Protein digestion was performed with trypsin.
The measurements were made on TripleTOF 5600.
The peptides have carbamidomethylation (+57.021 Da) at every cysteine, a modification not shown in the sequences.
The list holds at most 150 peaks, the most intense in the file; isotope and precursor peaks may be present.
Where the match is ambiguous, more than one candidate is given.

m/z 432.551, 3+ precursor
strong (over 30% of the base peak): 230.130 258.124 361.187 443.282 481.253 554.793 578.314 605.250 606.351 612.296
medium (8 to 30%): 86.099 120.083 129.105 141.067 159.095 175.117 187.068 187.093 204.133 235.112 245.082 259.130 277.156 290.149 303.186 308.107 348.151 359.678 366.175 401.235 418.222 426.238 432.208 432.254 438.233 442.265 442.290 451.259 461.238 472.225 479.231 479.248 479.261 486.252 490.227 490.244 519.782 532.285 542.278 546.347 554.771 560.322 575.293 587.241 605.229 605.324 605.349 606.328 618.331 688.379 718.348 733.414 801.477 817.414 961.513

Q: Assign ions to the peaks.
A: y(1) +R = 175.12, y(2) +D = 290.15, y(3) +A = 361.19, y(4) +E = 490.23, y(5) +D = 605.25, y(6) +L = 718.35, y(6)++ = 359.68, y(7) +V = 817.41, b(3) +TTY = 366.18, b(4) +L = 479.25, b(5) +V = 578.31, y(4)-H2O = 472.23, y(5)-H2O = 587.24, b(3)-H2O = 348.15, b(4)-H2O = 461.24, b(5)-H2O = 560.32, a(4) = 451.26, imm L/I = 86.10

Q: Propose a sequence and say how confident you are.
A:
1) TTYLVLDEADR (0.99)